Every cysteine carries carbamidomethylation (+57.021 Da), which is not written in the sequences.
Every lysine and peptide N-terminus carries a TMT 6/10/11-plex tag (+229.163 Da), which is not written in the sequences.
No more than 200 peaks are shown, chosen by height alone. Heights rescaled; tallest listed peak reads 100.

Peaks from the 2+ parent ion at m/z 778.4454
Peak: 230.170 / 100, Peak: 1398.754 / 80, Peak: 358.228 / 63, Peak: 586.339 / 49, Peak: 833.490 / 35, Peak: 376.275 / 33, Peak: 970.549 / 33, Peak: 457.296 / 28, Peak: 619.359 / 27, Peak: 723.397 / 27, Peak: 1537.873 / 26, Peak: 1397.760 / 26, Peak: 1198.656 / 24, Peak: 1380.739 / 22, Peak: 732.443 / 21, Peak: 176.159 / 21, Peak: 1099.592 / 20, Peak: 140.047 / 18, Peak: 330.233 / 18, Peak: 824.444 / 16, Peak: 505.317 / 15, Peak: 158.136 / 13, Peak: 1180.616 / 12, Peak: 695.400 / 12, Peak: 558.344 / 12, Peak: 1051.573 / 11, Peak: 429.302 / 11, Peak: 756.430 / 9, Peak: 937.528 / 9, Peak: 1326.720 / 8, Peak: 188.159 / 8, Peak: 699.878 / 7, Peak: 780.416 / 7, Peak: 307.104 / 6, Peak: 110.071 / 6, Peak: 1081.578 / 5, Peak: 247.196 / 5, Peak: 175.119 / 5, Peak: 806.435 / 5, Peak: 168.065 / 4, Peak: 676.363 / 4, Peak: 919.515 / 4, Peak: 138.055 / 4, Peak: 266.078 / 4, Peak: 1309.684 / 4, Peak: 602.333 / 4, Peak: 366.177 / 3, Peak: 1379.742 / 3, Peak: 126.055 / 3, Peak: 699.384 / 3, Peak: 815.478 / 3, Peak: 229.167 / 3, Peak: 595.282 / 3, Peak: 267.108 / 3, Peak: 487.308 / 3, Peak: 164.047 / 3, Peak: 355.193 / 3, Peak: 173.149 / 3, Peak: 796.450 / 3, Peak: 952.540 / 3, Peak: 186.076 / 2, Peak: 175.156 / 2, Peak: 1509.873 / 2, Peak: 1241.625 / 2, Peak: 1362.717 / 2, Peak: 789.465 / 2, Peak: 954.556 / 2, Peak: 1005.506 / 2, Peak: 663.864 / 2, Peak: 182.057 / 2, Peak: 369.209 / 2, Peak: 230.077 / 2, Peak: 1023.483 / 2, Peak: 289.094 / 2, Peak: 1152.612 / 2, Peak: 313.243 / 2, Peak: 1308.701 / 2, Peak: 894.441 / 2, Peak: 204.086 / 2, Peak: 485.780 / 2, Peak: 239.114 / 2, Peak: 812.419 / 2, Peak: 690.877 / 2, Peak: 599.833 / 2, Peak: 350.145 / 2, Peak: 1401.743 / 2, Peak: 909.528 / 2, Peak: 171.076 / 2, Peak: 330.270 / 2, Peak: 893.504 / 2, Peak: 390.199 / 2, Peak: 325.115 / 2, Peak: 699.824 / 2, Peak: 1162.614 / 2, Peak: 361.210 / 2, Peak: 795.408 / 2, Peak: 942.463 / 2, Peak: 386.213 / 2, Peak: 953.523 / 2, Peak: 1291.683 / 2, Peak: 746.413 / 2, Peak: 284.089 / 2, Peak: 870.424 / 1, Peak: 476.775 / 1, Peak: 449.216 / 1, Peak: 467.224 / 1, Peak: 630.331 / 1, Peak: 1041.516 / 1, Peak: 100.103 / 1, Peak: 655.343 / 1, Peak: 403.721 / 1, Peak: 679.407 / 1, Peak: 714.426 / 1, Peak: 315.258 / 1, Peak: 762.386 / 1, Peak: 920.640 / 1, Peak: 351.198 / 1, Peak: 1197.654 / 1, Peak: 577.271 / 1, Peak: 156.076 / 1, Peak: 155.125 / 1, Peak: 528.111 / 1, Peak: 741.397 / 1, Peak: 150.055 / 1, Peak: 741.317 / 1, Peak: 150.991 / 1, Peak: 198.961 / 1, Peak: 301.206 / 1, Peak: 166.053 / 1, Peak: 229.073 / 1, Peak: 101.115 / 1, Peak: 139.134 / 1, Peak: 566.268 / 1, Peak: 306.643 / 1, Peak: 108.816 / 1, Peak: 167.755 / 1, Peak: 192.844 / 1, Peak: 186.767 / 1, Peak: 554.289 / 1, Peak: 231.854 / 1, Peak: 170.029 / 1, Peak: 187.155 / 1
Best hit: AGAPGSPGLGGQ(+0.98)K - confident
Theoretical neutral mass: 1554.8772 Da | Intensity explained: 36% | Backbone bonds with an ion: 7 of 12 | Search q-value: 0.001 | Measured neutral mass: 1554.876 Da | Stretches of unproven order: A3-P7
Peak labels:
m/z 230.170: cleaved tag
m/z 358.228: b2
m/z 376.275: y1
m/z 619.359: y4
m/z 1198.656: y11
m/z 732.443: y5
m/z 330.233: a2
m/z 824.444: b8
m/z 505.317: y2
m/z 1180.616: b12
m/z 1051.573: b11
m/z 937.528: b9
m/z 806.435: b8-H2O
m/z 919.515: b9-H2O
m/z 602.333: y4-NH3
m/z 487.308: y2-H2O
m/z 355.193: internal SPGL
m/z 796.450: a8
m/z 789.465: y6
m/z 1152.612: a12
m/z 599.833: y11(2+)
m/z 909.528: a9
m/z 301.206: b1

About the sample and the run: Taxon: Nematostella vectensis. Sample details: material: decellularized mesoglea (extracellular matrix). Proteins were proteolysed with trypsin. The instrument was Q Exactive.